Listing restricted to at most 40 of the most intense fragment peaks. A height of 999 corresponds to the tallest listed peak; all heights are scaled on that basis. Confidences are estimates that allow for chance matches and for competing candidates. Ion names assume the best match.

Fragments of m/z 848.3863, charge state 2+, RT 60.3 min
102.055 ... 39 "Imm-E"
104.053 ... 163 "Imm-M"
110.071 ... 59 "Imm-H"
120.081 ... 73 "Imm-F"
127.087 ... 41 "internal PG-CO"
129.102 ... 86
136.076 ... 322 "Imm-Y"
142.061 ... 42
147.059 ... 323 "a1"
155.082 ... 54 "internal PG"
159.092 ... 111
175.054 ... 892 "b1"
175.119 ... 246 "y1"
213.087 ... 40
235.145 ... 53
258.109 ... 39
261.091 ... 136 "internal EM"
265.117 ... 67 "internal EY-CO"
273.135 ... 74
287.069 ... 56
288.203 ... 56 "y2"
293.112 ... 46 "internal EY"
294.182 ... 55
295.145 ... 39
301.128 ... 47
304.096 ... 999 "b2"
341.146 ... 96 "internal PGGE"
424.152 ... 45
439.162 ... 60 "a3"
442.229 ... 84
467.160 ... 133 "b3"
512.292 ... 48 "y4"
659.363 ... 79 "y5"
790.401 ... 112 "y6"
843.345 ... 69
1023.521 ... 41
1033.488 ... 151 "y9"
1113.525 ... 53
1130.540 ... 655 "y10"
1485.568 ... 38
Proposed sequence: [Carbamyl]-MEYVPGGEMFSHLR
Confidence in the match: confident, 99%
Could also be: none
Elemental formula: C74H110N20O22S2
Mass error: +2.1 ppm
Bonds covered: 10 of 13
Observed mass: 1694.758 Da
Stretches of unproven order: G6-E8, S11-H12

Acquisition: Sample organism: Homo sapiens. Spectra were acquired by HCD fragmentation.